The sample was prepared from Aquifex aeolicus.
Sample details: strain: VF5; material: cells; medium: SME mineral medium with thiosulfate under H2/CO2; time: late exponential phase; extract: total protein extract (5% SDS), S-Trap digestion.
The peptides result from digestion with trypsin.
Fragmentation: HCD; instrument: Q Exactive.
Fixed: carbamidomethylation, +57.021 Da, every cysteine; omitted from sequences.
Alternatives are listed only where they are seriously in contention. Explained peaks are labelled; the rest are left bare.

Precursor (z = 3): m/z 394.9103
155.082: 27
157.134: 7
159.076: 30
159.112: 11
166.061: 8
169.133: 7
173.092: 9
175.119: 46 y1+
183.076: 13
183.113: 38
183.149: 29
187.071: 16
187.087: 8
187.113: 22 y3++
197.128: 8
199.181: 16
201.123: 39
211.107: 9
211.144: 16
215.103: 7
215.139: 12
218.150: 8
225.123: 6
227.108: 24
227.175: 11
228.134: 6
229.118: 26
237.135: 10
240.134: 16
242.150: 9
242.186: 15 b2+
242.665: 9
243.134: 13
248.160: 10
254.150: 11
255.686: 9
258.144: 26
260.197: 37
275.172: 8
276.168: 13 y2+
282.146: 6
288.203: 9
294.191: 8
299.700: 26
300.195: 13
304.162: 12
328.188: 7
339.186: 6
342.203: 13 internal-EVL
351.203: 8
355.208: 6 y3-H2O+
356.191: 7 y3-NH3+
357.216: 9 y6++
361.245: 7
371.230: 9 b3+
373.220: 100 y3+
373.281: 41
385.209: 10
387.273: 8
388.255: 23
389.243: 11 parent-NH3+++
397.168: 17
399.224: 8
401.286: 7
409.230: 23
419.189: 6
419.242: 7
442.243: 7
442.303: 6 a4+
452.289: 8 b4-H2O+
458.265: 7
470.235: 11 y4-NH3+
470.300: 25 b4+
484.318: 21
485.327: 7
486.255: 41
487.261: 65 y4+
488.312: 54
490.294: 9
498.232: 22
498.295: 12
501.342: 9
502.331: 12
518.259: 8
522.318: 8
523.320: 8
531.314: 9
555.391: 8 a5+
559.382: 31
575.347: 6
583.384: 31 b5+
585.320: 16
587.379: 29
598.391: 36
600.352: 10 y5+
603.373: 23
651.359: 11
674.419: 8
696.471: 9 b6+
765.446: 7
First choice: LKEVLLNPTR, 0.99
Modifications: none; Formula: C53H95N15O15; Mass error: -3.5 ppm; Share of listed intensity explained: 26%; Bonds covered: 8 of 9; Source protein: 3-phosphoshikimate 1-carboxyvinyltransferase (aroA, O67494); Position in protein: 255-264; Taxon: Aquifex aeolicus